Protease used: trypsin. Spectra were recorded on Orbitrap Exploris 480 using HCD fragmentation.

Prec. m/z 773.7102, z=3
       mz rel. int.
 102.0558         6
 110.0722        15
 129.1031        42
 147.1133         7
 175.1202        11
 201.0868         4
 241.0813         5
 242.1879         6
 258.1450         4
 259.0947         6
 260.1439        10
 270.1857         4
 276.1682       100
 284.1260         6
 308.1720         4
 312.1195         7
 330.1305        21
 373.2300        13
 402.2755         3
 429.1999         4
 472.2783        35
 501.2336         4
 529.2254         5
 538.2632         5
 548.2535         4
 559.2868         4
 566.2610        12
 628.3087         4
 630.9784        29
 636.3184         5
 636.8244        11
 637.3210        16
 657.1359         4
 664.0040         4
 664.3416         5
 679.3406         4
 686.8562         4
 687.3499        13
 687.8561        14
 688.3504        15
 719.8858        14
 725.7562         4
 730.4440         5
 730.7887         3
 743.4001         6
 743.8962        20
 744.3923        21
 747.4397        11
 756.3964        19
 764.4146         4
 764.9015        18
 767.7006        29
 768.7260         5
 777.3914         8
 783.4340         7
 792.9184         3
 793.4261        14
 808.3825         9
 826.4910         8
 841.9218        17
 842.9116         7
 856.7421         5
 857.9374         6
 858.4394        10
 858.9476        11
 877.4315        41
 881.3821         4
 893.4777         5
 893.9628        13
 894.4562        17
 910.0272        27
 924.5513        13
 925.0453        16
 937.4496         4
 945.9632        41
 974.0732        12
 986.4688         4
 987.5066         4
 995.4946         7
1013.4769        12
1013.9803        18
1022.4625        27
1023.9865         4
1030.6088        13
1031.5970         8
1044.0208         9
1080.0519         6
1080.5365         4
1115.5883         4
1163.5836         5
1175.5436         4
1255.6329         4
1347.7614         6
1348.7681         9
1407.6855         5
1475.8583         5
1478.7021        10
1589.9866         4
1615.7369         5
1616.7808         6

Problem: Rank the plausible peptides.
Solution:
1. EEAVHAEDLGQYYRVPADTR	99%

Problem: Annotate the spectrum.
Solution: a1 = 102.0558; immonium H = 110.0722; y1 = 175.1202; b2-H2O = 241.0813; b2 = 259.0947; y2 = 276.1682; int(PAD) = 284.1260; int(AVH) = 308.1720; b3-H2O = 312.1195; b3 = 330.1305; b4 = 429.1999; a5 = 538.2632; b5-H2O = 548.2535; y5 = 559.2868; b5 = 566.2610; y17^3 = 664.0040; y17^3 isotope = 664.3416; y12^2 = 719.8858; precursor-H2O^3 = 767.7006; y13^2 = 777.3914; y14^2 = 841.9218; y15^2 = 877.4315; b8 = 881.3821; y16-NH3^2 = 937.4496; y16^2 = 945.9632; y17^2 = 995.4946; b18-H2O^2 = 1013.4769; b18-NH3^2 = 1013.9803
Looks chimeric with: MKIKPLDDRVLVKPVDPVEK, charge 3, m/z 773.79; its peaks: y1 = 147.1133; b2 = 260.1439; b3 = 373.2300; y4 = 472.2783; y7 = 783.4340; b7 = 826.4910